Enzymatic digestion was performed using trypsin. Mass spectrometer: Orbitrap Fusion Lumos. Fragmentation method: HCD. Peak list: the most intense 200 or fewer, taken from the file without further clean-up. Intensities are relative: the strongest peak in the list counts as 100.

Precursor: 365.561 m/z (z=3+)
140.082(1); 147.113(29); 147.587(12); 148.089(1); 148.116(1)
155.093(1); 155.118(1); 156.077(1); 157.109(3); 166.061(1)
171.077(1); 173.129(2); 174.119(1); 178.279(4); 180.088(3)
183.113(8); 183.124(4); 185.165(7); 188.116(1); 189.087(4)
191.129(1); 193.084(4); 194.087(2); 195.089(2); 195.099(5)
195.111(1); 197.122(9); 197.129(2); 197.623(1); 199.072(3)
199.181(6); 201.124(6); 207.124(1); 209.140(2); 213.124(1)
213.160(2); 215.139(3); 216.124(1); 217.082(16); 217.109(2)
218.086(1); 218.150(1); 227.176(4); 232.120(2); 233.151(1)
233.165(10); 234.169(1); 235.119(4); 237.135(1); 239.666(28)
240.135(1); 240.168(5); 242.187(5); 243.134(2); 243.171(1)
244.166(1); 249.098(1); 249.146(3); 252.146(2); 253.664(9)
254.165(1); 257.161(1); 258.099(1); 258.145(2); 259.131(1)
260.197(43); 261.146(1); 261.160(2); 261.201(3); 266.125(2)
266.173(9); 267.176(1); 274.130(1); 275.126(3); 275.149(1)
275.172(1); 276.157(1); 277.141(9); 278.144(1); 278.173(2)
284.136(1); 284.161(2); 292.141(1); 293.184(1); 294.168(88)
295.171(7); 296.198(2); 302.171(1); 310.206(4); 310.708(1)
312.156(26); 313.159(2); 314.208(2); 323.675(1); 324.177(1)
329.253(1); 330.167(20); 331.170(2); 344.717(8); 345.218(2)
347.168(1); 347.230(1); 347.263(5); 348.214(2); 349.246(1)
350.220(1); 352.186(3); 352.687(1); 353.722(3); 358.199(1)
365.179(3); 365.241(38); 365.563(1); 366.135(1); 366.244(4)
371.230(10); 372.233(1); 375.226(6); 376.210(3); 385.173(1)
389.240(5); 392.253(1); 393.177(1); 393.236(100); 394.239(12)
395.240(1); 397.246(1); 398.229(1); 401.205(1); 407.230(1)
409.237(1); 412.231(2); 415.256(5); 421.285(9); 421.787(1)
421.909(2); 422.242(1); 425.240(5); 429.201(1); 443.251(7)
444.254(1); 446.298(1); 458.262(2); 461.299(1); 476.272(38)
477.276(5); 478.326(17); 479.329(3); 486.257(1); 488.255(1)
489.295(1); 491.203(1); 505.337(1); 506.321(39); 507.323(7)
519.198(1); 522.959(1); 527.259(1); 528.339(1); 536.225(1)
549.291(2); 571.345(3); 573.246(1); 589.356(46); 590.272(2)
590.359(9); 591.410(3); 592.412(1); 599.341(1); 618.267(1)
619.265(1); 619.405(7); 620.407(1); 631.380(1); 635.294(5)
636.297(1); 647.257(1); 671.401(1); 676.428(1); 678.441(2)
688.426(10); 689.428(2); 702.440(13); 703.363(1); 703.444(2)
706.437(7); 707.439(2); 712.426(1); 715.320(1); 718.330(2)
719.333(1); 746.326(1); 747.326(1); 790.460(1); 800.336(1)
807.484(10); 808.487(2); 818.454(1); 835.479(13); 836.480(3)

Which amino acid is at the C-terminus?
K, that is, lysine.

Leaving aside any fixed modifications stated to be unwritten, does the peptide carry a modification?
None.

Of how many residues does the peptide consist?
The peptide has 9 residues.

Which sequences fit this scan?
RHVILSEIK (confident, 99%)

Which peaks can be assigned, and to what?
393.236 is b3 | 294.168 is b2 | 589.356 is y5 | 260.197 is y2 | 506.321 is b4 | 476.272 is y4 | 147.113 is y1 | 312.156 is internal-LSE-H2O | 330.167 is internal-LSE | 478.326 is a4 | 217.082 is internal-SE | 835.479 is b7 | 702.440 is y6 | 147.587 is b2 2+ | 394.239 is b3 isotope | 688.426 is b6-H2O | 807.484 is a7 | 371.230 is y3-H2O | 266.173 is a2 | 197.122 is b3 2+ | 277.141 is b2-NH3 | 590.359 is y5 isotope | 253.664 is b4 2+ | 183.113 is internal-LS-H2O | 344.717 is b6-H2O 2+ | 507.323 is b4 isotope | 185.165 is internal-VI-CO | 295.171 is b2 isotope | 443.251 is internal-ILSE | 619.405 is b5 | 706.437 is b6 | 375.226 is b3-H2O | 201.124 is internal-LS | 199.181 is internal-IL-CO | 242.187 is y2-H2O | 477.276 is y4 isotope | 389.240 is y3 | 189.087 is internal-SE-CO | 227.176 is internal-IL | 310.206 is b5 2+ | 571.345 is y5-H2O | 591.410 is a5 | 836.480 is b7 isotope | 199.072 is internal-SE-H2O | 261.201 is y2 isotope | 353.722 is b6 2+ | 479.329 is a4 isotope | 215.139 is internal-EI-CO | 376.210 is b3-NH3 | 314.208 is internal-ILS | 808.487 is a7 isotope | 689.428 is b6-H2O isotope | 703.444 is y6 isotope | 313.159 is internal-LSE-H2O isotope | 209.140 is internal-HV-CO | 458.262 is y4-H2O | 173.129 is internal-LS-CO | 678.441 is a6 | 331.170 is internal-LSE isotope | 243.134 is internal-EI | 296.198 is internal-ILS-H2O | 345.218 is b6-H2O 2+ isotope | 213.160 is internal-VI | 707.439 is b6 isotope | 392.253 is y7-H2O 2+ | 148.116 is y1 isotope | 188.116 is b3-H2O 2+ | 620.407 is b5 isotope | 372.233 is y3-H2O isotope | 254.165 is b4 2+ isotope | 237.135 is internal-HV | 276.157 is b2-H2O | 409.237 is b7-H2O 2+ | 365.563 is precursor 3+ | 489.295 is b4-NH3 | 243.171 is y2-NH3 | 310.708 is b5 2+ isotope | 818.454 is b7-NH3 | 395.240 is b3 2nd isotope | 278.144 is b2-NH3 isotope | 592.412 is a5 isotope | 267.176 is a2 isotope | 148.089 is b2 2+ isotope | 218.086 is internal-SE isotope | 444.254 is internal-ILSE isotope | 350.220 is internal-HVI | 197.623 is b3 2+ isotope